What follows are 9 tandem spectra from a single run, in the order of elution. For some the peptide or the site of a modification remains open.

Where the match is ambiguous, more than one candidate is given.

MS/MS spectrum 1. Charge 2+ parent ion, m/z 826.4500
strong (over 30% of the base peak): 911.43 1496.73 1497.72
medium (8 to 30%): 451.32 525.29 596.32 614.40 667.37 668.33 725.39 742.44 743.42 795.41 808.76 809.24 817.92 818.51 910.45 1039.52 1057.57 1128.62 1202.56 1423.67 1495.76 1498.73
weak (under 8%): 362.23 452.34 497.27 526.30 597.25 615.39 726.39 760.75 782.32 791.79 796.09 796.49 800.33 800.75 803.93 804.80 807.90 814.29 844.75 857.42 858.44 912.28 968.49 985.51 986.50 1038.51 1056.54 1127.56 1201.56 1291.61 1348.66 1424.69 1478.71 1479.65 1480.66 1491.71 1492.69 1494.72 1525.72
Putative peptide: (+304.21)-GYAAQDQYK(+304.21)
Confidence: 99%
Could also be: none in contention
PTMs: a TMTpro tag on the N-terminus and a TMTpro tag on K9 | Elemental formula: C62[13C]14H116N14[15N]4O22 | Organism: Streptomyces formicae
Identified fragments:
362.23	b(1)
451.32	y(1)
452.34	y(1) isotope
497.27	a(2)
525.29	b(2)
526.30	b(2) isotope
596.32	b(3)
614.40	y(2)
615.39	y(2) isotope
667.37	b(4)
725.39	y(3)-NH3
742.44	y(3)
795.41	b(5)
857.42	y(4)
910.45	b(6)
968.49	y(5)-NH3
985.51	y(5)
1039.52	y(6)-NH3
1056.54	y(6)
1127.56	y(7)
1201.56	b(8)

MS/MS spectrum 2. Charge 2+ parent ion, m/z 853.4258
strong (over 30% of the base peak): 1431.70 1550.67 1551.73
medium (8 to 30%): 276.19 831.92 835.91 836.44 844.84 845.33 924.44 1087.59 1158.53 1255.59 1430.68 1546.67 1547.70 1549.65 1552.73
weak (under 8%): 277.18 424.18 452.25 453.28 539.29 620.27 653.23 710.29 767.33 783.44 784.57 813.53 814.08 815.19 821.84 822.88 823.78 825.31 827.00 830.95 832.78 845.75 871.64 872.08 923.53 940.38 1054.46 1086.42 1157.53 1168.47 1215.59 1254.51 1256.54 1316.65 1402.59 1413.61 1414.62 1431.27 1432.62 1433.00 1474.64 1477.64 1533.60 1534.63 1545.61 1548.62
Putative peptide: (+304.21)-FSNGGGVYAGTDTR
Confidence: 90%
Could also be: none in contention
PTMs: a TMTpro tag on the N-terminus | Elemental formula: C67[13C]7H113N19[15N]2O25 | Organism: Streptomyces formicae
Identified fragments:
276.19	y(2)
424.18	a(1)
452.25	b(1)
539.29	b(2)
620.27	y(6)
653.23	b(3)
710.29	b(4)
767.33	b(5)
783.44	y(7)
845.33	precursor-NH3(2+)
923.53	b(7)
1086.42	b(8)
1157.53	b(9)
1254.51	y(13)
1413.61	b(12)-NH3
1430.68	b(12)

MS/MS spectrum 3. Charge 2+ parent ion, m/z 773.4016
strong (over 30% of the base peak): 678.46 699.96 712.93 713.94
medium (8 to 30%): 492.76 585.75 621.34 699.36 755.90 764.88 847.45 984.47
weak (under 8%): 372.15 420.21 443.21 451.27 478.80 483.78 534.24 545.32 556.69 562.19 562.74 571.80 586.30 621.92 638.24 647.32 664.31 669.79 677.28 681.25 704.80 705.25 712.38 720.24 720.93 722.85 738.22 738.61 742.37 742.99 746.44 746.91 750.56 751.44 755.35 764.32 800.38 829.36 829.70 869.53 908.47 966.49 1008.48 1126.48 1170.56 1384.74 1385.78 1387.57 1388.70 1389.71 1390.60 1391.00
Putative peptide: (+304.21)-DGGLVTHWANAT
Confidence: 99%
Could also be: none in contention
PTMs: a TMTpro tag on the N-terminus | Elemental formula: C62[13C]7H105N17[15N]2O21 | Organism: Streptomyces formicae
Identified fragments:
420.21	b(1)
492.76	b(7)(2+)
545.32	y(5)-NH3
562.19	y(5)
585.75	b(8)(2+)
621.34	b(9)(2+)
678.46	b(10)(2+)
681.25	y(6)-H2O
699.36	y(6)
713.94	b(11)(2+)
746.44	b(5)
764.32	precursor-H2O(2+)
800.38	y(7)
829.36	b(6)-H2O
847.45	b(6)
966.49	b(7)-H2O
984.47	b(7)
1126.48	y(11)
1170.56	b(8)

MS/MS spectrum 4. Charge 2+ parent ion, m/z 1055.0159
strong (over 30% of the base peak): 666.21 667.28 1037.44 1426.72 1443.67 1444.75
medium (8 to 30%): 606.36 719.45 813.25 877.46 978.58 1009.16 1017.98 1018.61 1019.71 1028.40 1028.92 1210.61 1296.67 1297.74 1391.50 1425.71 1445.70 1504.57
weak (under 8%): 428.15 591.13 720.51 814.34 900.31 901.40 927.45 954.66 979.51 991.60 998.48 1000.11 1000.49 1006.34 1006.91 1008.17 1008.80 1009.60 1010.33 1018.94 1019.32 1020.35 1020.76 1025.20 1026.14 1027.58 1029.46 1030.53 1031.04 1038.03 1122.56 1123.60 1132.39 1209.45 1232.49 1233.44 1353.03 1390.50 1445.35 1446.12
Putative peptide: (+304.21)-TTVLGTTSGSSFPTNDYG
Confidence: 90%
Could also be: none in contention
PTMs: a TMTpro tag on the N-terminus | Elemental formula: C85[13C]7H142N20[15N]2O34 | Organism: Streptomyces formicae
Identified fragments:
606.36	b(3)
666.21	y(6)
667.28	y(6) isotope
719.45	b(4)
720.51	b(4) isotope
813.25	y(7)
814.34	y(7) isotope
877.46	b(6)
900.31	y(8)
978.58	b(7)
979.51	b(7) isotope
1122.56	b(9)
1123.60	b(9) isotope
1232.49	y(12)
1296.67	b(11)
1390.50	y(14)
1425.71	b(12)-H2O
1443.67	b(12)

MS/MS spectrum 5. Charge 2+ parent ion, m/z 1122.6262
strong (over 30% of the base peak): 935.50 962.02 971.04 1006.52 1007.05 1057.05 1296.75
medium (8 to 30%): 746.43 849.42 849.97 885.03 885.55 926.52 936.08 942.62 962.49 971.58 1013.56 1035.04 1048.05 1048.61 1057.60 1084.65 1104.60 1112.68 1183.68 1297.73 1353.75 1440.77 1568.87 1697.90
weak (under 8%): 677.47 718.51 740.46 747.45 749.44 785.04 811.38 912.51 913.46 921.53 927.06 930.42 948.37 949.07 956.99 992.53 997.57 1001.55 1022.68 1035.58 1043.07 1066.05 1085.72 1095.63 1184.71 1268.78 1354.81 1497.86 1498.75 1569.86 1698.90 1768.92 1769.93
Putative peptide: (+304.21)-RVGEPVAVALGSGAEATAATL
Confidence: 99%
Could also be: none in contention
PTMs: a TMTpro tag on the N-terminus | Elemental formula: C91[13C]7H167N25[15N]2O32 | Organism: Streptomyces formicae
Identified fragments:
718.51	a(4)
746.43	b(4)
749.44	b(13)(2+)
849.42	b(15)(2+)
885.03	b(16)(2+)
930.42	y(11)-H2O
935.50	b(17)(2+)
942.62	b(6)
948.37	y(11)
962.02	b(18)-H2O(2+)
971.04	b(18)(2+)
1006.52	b(19)(2+)
1013.56	b(7)
1057.05	b(20)(2+)
1084.65	a(8)
1095.63	b(8)-NH3
1112.68	b(8)
1183.68	b(9)
1184.71	b(9) isotope
1268.78	a(10)
1296.75	b(10)
1297.73	b(10) isotope
1353.75	b(11)
1354.81	b(11) isotope
1440.77	b(12)
1497.86	b(13)
1498.75	y(17)
1568.87	b(14)
1569.86	b(14) isotope
1697.90	b(15)
1698.90	b(15) isotope
1768.92	b(16)
1769.93	b(16) isotope

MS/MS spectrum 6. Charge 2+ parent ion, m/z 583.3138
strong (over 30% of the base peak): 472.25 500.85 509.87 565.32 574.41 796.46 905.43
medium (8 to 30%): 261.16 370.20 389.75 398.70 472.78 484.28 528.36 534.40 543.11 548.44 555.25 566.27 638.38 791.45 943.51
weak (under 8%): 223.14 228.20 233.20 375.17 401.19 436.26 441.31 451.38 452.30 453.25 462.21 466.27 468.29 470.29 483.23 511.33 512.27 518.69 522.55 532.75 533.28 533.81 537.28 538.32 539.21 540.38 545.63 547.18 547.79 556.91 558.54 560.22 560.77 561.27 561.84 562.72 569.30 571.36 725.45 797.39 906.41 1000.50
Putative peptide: (+304.21)-AYVSAFGF
Confidence: 99%
Could also be: none in contention
PTMs: a TMTpro tag on the N-terminus | Elemental formula: C51[13C]7H81N9[15N]2O14 | Organism: Streptomyces formicae
Identified fragments:
223.14	y(2)
370.20	y(3)
441.31	y(4)
511.33	a(2)
528.36	y(5)
574.41	precursor-H2O(2+)
638.38	b(3)
725.45	b(4)
796.46	b(5)
797.39	b(5) isotope
943.51	b(6)
1000.50	b(7)

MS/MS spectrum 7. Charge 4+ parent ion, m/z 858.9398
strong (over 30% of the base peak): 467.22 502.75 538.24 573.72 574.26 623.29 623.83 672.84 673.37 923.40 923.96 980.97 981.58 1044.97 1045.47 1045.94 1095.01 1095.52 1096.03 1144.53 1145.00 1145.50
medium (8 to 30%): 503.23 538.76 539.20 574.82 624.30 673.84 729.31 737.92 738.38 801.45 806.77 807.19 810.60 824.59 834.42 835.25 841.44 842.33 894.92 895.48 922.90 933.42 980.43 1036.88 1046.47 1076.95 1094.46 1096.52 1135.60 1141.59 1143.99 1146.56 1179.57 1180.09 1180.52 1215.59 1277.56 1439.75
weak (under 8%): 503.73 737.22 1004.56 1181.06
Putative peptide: (+304.21)-EDIDGVAAAVVEN(+0.98)GADTAVTVAPFHGFIWR
Confidence: 70%
Could also be: none in contention
Identified fragments:
737.22	b(12)(2+)
801.45	y(14)(2+)
810.60	y(23)(3+)
834.42	b(5)
835.25	b(5) isotope
894.92	y(16)(2+)
923.40	y(17)(2+)
933.42	b(6)
980.97	y(18)(2+)
1004.56	b(7)
1045.47	y(19)(2+)
1095.01	y(20)(2+)
1144.53	y(21)(2+)
1180.09	y(22)(2+)
1215.59	y(23)(2+)

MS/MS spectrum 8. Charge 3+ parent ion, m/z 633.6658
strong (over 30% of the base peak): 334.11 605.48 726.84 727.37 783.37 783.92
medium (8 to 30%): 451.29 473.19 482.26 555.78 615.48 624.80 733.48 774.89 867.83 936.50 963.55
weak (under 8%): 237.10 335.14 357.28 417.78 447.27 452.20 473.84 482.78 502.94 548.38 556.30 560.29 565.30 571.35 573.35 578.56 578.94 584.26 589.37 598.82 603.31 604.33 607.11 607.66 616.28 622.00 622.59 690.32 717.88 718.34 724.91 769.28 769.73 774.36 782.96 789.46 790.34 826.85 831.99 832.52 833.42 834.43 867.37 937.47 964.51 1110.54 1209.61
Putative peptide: (+304.21)-WIETEFVNEIPAF
Confidence: 90%
Could also be: none in contention
PTMs: a TMTpro tag on the N-terminus | Elemental formula: C85[13C]7H132N16[15N]2O25 | Organism: Streptomyces formicae
Identified fragments:
237.10	y(2)
334.11	y(3)
447.27	y(4)
482.26	b(5)(2+)
555.78	b(6)(2+)
605.48	b(7)(2+)
690.32	y(6)
726.84	b(9)(2+)
733.48	b(3)
774.89	b(10)-H2O(2+) or b(10)-NH3(2+)
783.37	b(10)(2+)
789.46	y(7)
790.34	y(7) isotope
831.99	b(11)(2+)
834.43	b(4)
867.83	b(12)(2+)
936.50	y(8)
937.47	y(8) isotope
963.55	b(5)
964.51	b(5) isotope
1110.54	b(6)
1209.61	b(7)

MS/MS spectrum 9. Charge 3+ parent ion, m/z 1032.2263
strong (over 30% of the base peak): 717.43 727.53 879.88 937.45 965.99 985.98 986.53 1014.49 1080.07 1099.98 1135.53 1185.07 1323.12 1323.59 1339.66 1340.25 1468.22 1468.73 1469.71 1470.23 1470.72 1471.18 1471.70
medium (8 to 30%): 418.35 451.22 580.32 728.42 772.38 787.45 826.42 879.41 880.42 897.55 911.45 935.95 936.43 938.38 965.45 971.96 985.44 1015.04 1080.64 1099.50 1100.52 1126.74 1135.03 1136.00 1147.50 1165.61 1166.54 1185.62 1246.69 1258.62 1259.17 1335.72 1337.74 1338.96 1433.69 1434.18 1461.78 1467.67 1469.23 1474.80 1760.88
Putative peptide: (+304.21)-ITTTTDLDAVADVDIVVEAVFEK(+304.21) with a sodium ion in place of a proton (+21.982 Da); the site is not settled
Confidence: 90%
Could also be: none in contention
Organism: Streptomyces formicae
Identified fragments:
418.35	b(1)
451.22	y(1)
580.32	y(2)
727.53	y(3)
728.42	y(3) isotope
787.45	y(11)(2+)
826.42	y(4)
879.88	b(14)(2+)
897.55	y(5)
936.43	b(15)(2+)
937.45	b(6)
938.38	b(6) isotope
965.99	y(15)(2+)
985.98	b(16)(2+)
1080.07	y(17)(2+)
1099.98	b(18)(2+)
1135.53	b(19)(2+)
1147.50	b(8)-H2O
1165.61	b(8)
1166.54	b(8) isotope
1185.07	b(20)(2+)
1258.62	b(21)(2+)
1323.12	b(22)(2+)
1335.72	b(10)
1337.74	y(9)
1339.66	y(22)(2+)
1474.80	y(10)

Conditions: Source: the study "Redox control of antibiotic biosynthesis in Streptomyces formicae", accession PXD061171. The sample was obtained from Streptomyces formicae. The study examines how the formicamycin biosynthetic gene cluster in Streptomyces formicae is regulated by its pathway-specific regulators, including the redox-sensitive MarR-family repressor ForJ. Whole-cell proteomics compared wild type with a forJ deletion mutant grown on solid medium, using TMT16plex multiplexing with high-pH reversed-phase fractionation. Recorded for this sample: material: whole-cell biomass; medium: SFM agar; time: 5 days growth. Cleavage enzyme: trypsin. Tandem mass spectra were obtained on Orbitrap Eclipse by means of CID fragmentation. Fragment masses are of low resolution, good to about 0.5 m/z.